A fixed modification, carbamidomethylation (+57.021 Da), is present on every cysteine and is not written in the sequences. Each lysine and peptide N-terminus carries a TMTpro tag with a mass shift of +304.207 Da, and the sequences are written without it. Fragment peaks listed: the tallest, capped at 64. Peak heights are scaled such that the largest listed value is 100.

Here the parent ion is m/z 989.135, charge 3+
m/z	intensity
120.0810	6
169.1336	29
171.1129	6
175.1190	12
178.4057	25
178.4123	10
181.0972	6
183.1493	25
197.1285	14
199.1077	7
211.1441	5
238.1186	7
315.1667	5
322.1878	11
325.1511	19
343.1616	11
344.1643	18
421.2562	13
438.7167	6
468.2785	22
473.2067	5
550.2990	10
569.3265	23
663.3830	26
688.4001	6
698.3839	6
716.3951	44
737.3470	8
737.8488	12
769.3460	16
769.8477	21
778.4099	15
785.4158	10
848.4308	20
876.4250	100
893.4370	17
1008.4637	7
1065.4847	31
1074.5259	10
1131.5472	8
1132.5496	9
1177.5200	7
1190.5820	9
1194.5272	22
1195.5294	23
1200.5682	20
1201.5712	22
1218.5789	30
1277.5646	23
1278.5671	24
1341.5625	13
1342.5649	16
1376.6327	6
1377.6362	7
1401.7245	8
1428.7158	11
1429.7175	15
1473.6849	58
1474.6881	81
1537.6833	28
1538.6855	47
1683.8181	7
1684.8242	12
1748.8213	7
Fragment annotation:
y_1+: 175.1190
y_2+: 322.1878
y_3+: 421.2562
y_4+: 550.2990
y_5+: 663.3830
y_6+: 778.4099
y_7+: 893.4370
y_8+: 1008.4637
y_9+: 1065.4847
y_10+: 1194.5272
y_11+: 1341.5625
y_13+: 1537.6833
y_13++: 769.3460
b_1+: 468.2785
b_2+: 569.3265
b_3+: 716.3951
b_4+: 876.4250
b_6+: 1074.5259
b_7+: 1131.5472
b_8+: 1218.5789
b_10+: 1428.7158
y_11-CH4SO+: 1277.5646
y_12-CH4SO+: 1376.6327
y_13-CH4SO+: 1473.6849
y_13-CH4SO++: 737.3470
y_15-CH4SO+: 1683.8181
b_3-H2O+: 698.3839
b_8-H2O+: 1200.5682
a_3+: 688.4001
a_4+: 848.4308
a_8+: 1190.5820
PV-CO internal: 169.1336
PT-CO internal: 171.1129
PT-H2O internal: 181.0972
PI-CO internal: 183.1493
PV internal: 197.1285
PT internal: 199.1077
PI internal: 211.1441
PTGS internal: 343.1616
PVM[Oxidation] internal: 344.1643
PVM[Oxidation]E internal: 473.2067
imm F: 120.0810
y_13-CH4SO++ isotope: 737.8488
y_13++ isotope: 769.8477
b_7+ isotope: 1132.5496
y_10+ isotope: 1195.5294
b_8-H2O+ isotope: 1201.5712
y_11-CH4SO+ isotope: 1278.5671
y_11+ isotope: 1342.5649
y_12-CH4SO+ isotope: 1377.6362
b_10+ isotope: 1429.7175
y_13-CH4SO+ isotope: 1474.6881
y_13+ isotope: 1538.6855
y_15-CH4SO+ isotope: 1684.8242
Best candidate: YTFCPTGSPIPVM[Oxidation]EGDDDIEVFR 0.99
PTMs: oxidation on M13 | Molecular formula: C125[13C]7H198N28[15N]2O43S2 | Bond coverage: 19 of 22 | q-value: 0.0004 | Residues the ladder does not order: P5-T6, P9-I10, P11-V12

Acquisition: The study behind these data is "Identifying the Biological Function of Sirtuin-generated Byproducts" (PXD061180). Organism(s): Homo sapiens. Sample details: strain: HCT116; material: cell lysate; extract: soluble fraction after 48-58 °C heat gradient; multiplexed treatments: water control, O-acetyl-ADP-ribose, ADP-ribose, nicotinamide, NAD, AMP (1 mM each). Enzyme used for proteolysis: trypsin. The mass spectrometer used was Orbitrap Fusion Lumos, with HCD as the fragmentation method.